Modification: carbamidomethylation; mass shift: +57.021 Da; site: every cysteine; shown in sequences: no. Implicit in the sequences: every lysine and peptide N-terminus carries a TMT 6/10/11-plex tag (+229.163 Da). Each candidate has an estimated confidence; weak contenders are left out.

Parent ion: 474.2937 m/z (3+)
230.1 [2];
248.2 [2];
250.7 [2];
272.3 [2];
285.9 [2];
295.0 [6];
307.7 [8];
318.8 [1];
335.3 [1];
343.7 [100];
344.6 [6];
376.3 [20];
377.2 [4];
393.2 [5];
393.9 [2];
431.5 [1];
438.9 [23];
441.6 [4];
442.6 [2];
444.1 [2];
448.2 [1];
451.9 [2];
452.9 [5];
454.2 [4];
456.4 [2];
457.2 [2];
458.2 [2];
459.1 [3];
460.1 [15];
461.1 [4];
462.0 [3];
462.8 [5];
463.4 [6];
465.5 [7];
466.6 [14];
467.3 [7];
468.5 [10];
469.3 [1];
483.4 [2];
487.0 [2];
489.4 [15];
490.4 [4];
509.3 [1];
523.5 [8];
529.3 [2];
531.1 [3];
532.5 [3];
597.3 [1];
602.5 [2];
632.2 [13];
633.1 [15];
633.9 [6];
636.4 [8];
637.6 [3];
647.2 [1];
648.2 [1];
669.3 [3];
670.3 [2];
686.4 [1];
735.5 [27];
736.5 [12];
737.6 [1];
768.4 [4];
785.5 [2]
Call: RNADVFLK
P(correct): 0.99
Chemical formula: C59[13C]8H111N15[15N]2O16
Monoisotopic mass: 1419.8604 Da
Mass error: -0.8 ppm
Matched intensity: 52%
Bond coverage: 4 of 7
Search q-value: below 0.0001
Species: Homo sapiens
Measured neutral mass: 1419.859 Da
Fragment assignments: 343.7 [b4++], 376.3 [y1], 377.2 [y1 13C], 466.6 [b6++], 468.5 [p-H2O+++], 489.4 [y2], 490.4 [y2 13C], 523.5 [b7++], 636.4 [y3], 637.6 [y3 13C], 735.5 [y4], 736.5 [y4 13C]

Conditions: The sample was prepared from Homo sapiens. Proteins were digested with trypsin. Fragmentation by CID; spectra measured on Orbitrap Fusion. Fragment m/z values are accurate only to about 0.5.